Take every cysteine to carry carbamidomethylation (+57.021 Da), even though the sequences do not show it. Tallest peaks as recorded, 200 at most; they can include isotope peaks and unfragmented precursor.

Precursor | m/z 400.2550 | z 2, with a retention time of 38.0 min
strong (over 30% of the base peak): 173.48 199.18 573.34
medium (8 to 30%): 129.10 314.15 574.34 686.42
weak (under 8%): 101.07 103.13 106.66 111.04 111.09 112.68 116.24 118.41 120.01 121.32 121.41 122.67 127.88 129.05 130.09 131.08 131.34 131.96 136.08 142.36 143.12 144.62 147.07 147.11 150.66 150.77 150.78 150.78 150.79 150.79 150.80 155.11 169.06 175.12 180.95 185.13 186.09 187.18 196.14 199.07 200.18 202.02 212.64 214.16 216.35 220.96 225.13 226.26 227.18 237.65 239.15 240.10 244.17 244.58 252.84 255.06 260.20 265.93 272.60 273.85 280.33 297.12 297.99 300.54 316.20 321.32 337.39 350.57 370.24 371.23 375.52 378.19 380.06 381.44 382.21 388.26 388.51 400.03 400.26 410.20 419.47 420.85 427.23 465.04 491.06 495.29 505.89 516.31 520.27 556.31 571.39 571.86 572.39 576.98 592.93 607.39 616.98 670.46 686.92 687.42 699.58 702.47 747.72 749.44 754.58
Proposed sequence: LIGQQIK - 99%
Modified residues: none
Elemental formula: C36H66N10O10
Calculated monoisotopic mass: 798.4963 Da
Error: -1.1 ppm
Cleavages seen: 6 of 6
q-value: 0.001
From protein: S1 motif domain-containing protein (CHLRE_03g148950v5, A8J2S3)
Location: 138-144
Species: Chlamydomonas reinhardtii
Observed mass: 798.495 Da
Residues whose order the peaks leave open: none
Fragment assignments: 101.07 [immonium Q] | 129.10 [y1-18] | 130.09 [y1-17] | 147.11 [y1] | 186.09 [internal-GQ] | 199.18 [a2] | 200.18 [a2+i] | 227.18 [b2] | 260.20 [y2] | 314.15 [internal-GQQ] | 370.24 [y3-18] | 371.23 [y3-17] | 388.26 [y3] | 400.26 [prec(2+)] | 427.23 [internal-IGQQ] | 516.31 [y4] | 556.31 [y5-17] | 573.34 [y5] | 574.34 [y5+i] | 686.42 [y6] | 687.42 [y6+i]

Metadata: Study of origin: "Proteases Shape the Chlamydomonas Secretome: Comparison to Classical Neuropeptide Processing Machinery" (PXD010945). The sample was prepared from Chlamydomonas reinhardtii. The sample: material: soluble secretome of mating gametes; extract: SDS-PAGE gel slice, tryptic digest. The digesting enzyme was trypsin. Data were collected with HCD fragmentation on Orbitrap Fusion.